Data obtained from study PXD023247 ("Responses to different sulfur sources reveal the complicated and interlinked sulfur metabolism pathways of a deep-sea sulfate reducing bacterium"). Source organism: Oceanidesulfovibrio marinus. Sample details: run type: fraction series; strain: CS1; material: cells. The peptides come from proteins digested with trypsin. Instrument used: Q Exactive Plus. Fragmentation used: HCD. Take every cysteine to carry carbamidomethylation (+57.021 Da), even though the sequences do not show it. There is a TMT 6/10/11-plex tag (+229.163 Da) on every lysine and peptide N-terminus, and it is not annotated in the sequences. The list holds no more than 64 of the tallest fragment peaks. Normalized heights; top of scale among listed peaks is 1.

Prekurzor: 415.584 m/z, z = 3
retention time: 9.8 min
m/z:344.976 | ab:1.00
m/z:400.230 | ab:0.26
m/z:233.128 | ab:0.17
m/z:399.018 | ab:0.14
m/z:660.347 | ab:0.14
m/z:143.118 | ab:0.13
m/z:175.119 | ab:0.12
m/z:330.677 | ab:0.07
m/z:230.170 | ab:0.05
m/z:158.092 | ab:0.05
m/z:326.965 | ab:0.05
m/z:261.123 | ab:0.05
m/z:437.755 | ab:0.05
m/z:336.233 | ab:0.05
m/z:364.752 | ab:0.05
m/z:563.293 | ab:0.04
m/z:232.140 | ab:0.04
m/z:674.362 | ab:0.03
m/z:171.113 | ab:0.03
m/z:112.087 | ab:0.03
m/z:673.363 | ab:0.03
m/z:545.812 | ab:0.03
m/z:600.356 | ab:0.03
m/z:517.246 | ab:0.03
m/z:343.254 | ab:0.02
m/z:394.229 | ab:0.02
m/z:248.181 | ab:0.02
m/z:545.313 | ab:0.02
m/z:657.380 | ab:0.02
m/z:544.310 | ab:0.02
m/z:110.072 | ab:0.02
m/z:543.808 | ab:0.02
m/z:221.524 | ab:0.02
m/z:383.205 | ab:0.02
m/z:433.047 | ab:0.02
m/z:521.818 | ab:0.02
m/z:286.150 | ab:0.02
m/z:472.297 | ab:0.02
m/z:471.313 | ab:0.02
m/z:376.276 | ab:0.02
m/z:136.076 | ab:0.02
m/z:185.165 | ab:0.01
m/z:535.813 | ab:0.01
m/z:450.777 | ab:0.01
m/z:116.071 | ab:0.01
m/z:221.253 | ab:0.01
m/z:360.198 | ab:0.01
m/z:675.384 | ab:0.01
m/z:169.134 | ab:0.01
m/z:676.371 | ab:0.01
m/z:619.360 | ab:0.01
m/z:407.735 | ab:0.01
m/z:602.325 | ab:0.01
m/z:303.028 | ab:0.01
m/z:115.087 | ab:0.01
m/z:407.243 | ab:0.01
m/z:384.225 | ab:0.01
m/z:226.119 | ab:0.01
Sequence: N(deam)GDKPVR
How sure: 50%
Neutral mass: 1243.730 Da
Ion assignments:
m/z:344.976 | ab:1.00 | annotation:?
m/z:400.230 | ab:0.26 | annotation:?
m/z:233.128 | ab:0.17 | annotation:?
m/z:399.018 | ab:0.14 | annotation:?
m/z:660.347 | ab:0.14 | annotation:?
m/z:143.118 | ab:0.13 | annotation:?
m/z:175.119 | ab:0.12 | annotation:y1
m/z:330.677 | ab:0.07 | annotation:?
m/z:230.170 | ab:0.05 | annotation:whole tag
m/z:158.092 | ab:0.05 | annotation:y1-NH3
m/z:326.965 | ab:0.05 | annotation:?
m/z:261.123 | ab:0.05 | annotation:?
m/z:437.755 | ab:0.05 | annotation:b4++
m/z:336.233 | ab:0.05 | annotation:?
m/z:364.752 | ab:0.05 | annotation:y4++
m/z:563.293 | ab:0.04 | annotation:?
m/z:232.140 | ab:0.04 | annotation:?
m/z:674.362 | ab:0.03 | annotation:?
m/z:171.113 | ab:0.03 | annotation:?
m/z:112.087 | ab:0.03 | annotation:R-NH3 immonium
m/z:673.363 | ab:0.03 | annotation:?
m/z:545.812 | ab:0.03 | annotation:?
m/z:600.356 | ab:0.03 | annotation:?
m/z:517.246 | ab:0.03 | annotation:b3
m/z:343.254 | ab:0.02 | annotation:?
m/z:394.229 | ab:0.02 | annotation:?
m/z:248.181 | ab:0.02 | annotation:?
m/z:545.313 | ab:0.02 | annotation:?
m/z:657.380 | ab:0.02 | annotation:?
m/z:544.310 | ab:0.02 | annotation:?
m/z:110.072 | ab:0.02 | annotation:?
m/z:543.808 | ab:0.02 | annotation:?
m/z:221.524 | ab:0.02 | annotation:?
m/z:383.205 | ab:0.02 | annotation:?
m/z:433.047 | ab:0.02 | annotation:?
m/z:521.818 | ab:0.02 | annotation:?
m/z:286.150 | ab:0.02 | annotation:?
m/z:472.297 | ab:0.02 | annotation:?
m/z:471.313 | ab:0.02 | annotation:?
m/z:376.276 | ab:0.02 | annotation:?
m/z:136.076 | ab:0.02 | annotation:?
m/z:185.165 | ab:0.01 | annotation:?
m/z:535.813 | ab:0.01 | annotation:b6++
m/z:450.777 | ab:0.01 | annotation:y6++
m/z:116.071 | ab:0.01 | annotation:?
m/z:221.253 | ab:0.01 | annotation:?
m/z:360.198 | ab:0.01 | annotation:?
m/z:675.384 | ab:0.01 | annotation:?
m/z:169.134 | ab:0.01 | annotation:?
m/z:676.371 | ab:0.01 | annotation:?
m/z:619.360 | ab:0.01 | annotation:?
m/z:407.735 | ab:0.01 | annotation:?
m/z:602.325 | ab:0.01 | annotation:?
m/z:303.028 | ab:0.01 | annotation:?
m/z:115.087 | ab:0.01 | annotation:?
m/z:407.243 | ab:0.01 | annotation:?
m/z:384.225 | ab:0.01 | annotation:?
m/z:226.119 | ab:0.01 | annotation:?